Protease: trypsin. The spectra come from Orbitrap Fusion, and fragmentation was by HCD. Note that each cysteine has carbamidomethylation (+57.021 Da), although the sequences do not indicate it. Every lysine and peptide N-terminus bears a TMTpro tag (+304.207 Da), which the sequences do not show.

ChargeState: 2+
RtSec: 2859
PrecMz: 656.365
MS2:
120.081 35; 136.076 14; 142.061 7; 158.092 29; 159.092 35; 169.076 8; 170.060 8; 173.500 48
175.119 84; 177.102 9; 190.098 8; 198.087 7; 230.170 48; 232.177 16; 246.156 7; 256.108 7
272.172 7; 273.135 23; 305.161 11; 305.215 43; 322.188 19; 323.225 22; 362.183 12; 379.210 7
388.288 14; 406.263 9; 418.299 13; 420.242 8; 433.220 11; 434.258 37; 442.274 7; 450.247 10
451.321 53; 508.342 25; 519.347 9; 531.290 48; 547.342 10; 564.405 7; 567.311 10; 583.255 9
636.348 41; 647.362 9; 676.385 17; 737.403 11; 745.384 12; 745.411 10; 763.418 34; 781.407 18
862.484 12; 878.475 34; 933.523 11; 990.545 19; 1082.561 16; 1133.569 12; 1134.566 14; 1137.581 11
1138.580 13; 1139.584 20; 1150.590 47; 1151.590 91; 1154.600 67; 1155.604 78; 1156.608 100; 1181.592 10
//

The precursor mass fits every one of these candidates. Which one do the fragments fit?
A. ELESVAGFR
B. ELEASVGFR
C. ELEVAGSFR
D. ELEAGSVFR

Option: A; peptide: ELESVAGFR. Matched b and y fragment ions: 13 for A, 10 for B, 8 for C and 8 for D.

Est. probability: 99%
Peak assignments: 175.119 = y1, 305.215 = whole tag, 636.348 = y6, 434.258 = b1, 120.081 = F immonium, 763.418 = b4, 878.475 = y8, 158.092 = y1-NH3, 322.188 = y2, 990.545 = b7, 676.385 = b3, 862.484 = b5, 362.183 = y3-NH3, 305.161 = y2-NH3, 433.220 = y4-NH3, 933.523 = b6, 547.342 = b2, 450.247 = y4, 745.411 = b4-H2O, 519.347 = a2, 647.362 = p-H2O++, 406.263 = a1, 379.210 = y3